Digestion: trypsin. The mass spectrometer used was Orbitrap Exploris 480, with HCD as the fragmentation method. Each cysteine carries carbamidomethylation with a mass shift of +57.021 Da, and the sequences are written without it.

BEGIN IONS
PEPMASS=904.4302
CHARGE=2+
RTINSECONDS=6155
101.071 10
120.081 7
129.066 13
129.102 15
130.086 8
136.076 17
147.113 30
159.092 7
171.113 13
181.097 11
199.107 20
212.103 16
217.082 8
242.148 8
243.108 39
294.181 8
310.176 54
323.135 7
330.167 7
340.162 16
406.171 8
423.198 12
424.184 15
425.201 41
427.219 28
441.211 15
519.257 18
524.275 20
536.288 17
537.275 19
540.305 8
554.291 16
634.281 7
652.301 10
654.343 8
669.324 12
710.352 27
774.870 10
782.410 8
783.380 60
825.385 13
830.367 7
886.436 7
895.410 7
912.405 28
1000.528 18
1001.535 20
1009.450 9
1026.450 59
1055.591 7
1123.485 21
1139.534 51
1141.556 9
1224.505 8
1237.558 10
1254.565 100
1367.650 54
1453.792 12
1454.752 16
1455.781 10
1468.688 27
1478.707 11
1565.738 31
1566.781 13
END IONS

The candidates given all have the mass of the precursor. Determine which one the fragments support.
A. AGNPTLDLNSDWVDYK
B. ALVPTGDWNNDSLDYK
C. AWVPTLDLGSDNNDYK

It's A: AGNPTLDLNSDWVDYK. Ion types: b and y; matched: 21 for A, 4 for B and 3 for C.

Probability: 0.99
Fragment ions:
101.07,a(2)
129.07,b(2)
129.10,y(1)-H2O
130.09,y(1)-NH3
136.08,Y immonium
147.11,y(1)
159.09,W immonium
171.11,int(PT-CO)
181.10,int(PT-H2O)
199.11,int(PT)
212.10,int(NP)
243.11,b(3)
310.18,y(2)
323.14,b(4)-NH3
330.17,int(TLD)
340.16,b(4)
423.20,b(5)-H2O
424.18,b(5)-NH3
425.20,y(3)
427.22,int(PTLD)
441.21,b(5)
524.28,y(4)
536.29,b(6)-H2O
537.28,b(6)-NH3
540.31,int(PTLDL)
554.29,b(6)
652.30,b(7)-NH3
654.34,int(PTLDLN)
669.32,b(7)
710.35,y(5)
774.87,y(13)-NH3(2+)
782.41,b(8)
783.38,y(13)(2+)
825.39,y(6)
895.41,precursor-H2O(2+)
912.41,y(7)
1026.45,y(8)
1139.53,y(9)
1237.56,y(10)-NH3
1254.57,y(10)
1367.65,y(11)
1468.69,y(12)
1565.74,y(13)